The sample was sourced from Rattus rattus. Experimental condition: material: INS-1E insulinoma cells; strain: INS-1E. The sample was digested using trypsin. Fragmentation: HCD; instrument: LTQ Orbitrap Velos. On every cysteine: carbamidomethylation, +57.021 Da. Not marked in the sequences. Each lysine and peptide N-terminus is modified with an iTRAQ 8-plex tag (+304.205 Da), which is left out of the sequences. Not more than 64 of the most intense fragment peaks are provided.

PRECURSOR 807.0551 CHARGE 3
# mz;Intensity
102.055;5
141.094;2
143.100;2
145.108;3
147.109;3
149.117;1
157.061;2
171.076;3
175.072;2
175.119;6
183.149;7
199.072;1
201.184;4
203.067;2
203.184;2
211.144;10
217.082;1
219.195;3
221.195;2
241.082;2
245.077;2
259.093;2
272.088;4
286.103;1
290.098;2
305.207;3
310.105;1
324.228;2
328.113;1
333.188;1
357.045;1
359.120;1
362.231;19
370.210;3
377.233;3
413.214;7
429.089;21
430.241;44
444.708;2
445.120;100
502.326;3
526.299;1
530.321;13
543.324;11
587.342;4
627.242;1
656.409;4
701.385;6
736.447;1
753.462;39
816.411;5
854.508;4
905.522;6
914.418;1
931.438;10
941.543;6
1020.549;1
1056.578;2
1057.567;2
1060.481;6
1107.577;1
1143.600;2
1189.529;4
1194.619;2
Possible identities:
#1 GPAGNDDEESSDSTPLLPSAR, almost certain, 99%
Elemental formula: C92[13C]7H159N28[15N]O41
Protein: Sialin (Slc17a5, Q5Q0U0)
Residues: 7-27
Precursor neutral mass: 2418.143 Da
What each peak is:
102.055 imm(E)
157.061 int(SS-H2O)
175.072 int(SS)
175.119 y1
183.149 int(PL-CO)
199.072 int(ES-H2O)
203.067 int(SD)
211.144 int(PL)
217.082 int(ES)
241.082 int(EE-H2O)
245.077 int(DE)
259.093 int(EE)
272.088 int(SSD-H2O)
290.098 int(SSD)
305.207 cleaved tag
324.228 int(PLL)
333.188 y3
362.231 b1
377.233 y7^2
413.214 y4-NH3
430.241 y4
502.326 a3
526.299 y5-NH3
530.321 b3
543.324 y5
587.342 b4
656.409 y6
701.385 b5
736.447 y7-NH3
753.462 y7
816.411 b6
854.508 y8
914.418 b7-NH3
931.438 b7
941.543 y9
1056.578 y10
1057.567 y10 M+1
1060.481 b8
1143.600 y11
1189.529 b9